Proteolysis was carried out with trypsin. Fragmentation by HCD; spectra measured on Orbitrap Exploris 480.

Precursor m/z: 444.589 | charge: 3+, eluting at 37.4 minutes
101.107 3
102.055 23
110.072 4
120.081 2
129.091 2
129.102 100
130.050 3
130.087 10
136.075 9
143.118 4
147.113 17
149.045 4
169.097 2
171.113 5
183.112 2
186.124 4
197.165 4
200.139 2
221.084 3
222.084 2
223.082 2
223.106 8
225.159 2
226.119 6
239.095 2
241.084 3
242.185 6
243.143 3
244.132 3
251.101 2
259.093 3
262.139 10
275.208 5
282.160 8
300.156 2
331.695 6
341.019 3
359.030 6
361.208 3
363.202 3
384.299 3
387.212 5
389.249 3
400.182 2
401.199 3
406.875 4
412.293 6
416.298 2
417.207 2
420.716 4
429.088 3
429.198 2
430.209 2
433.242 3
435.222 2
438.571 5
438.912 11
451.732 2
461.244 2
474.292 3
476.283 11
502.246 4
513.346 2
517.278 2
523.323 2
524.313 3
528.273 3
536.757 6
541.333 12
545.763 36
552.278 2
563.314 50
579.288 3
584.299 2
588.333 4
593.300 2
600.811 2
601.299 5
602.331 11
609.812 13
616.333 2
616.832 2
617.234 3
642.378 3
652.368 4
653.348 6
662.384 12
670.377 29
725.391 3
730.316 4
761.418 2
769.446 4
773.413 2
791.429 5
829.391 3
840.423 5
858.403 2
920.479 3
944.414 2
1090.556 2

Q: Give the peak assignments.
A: y(1) = 147.113; y(2) = 275.208; y(3) = 389.249; y(4) = 476.283; y(5) = 563.314; y(5)++ = 282.160; y(6) = 662.384; y(6)++ = 331.695; y(7) = 791.429; y(8) = 920.479; y(9)++ = 517.278; y(11)++ = 602.331; b(2) = 242.185; b(4) = 412.293; b(5) = 541.333; b(6) = 670.377; b(7) = 769.446; y(1)-H2O = 129.102; y(1)-NH3 = 130.087; y(7)-H2O = 773.413; y(7)-H2O++ = 387.212; y(8)-H2O++ = 451.732; b(2)-NH3 = 225.159; b(5)-H2O = 523.323; b(5)-NH3 = 524.313; b(6)-H2O = 652.368; b(6)-NH3 = 653.348; a(1) = 101.107; a(4) = 384.299; a(6) = 642.378; prec-NH3+++ = 438.912; int GLE = 300.156; int SSNK = 417.207; int GLEE = 429.198; E immonium = 102.055

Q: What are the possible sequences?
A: KLGLEEVSSNKK, probability 99%
Likely interfering peptide: LKSYDHNLVDK [z=3] - y(2) = 262.139; y(3) = 361.208; y(4) = 474.292; y(5) = 588.333; y(6) = 725.391; y(7) = 840.423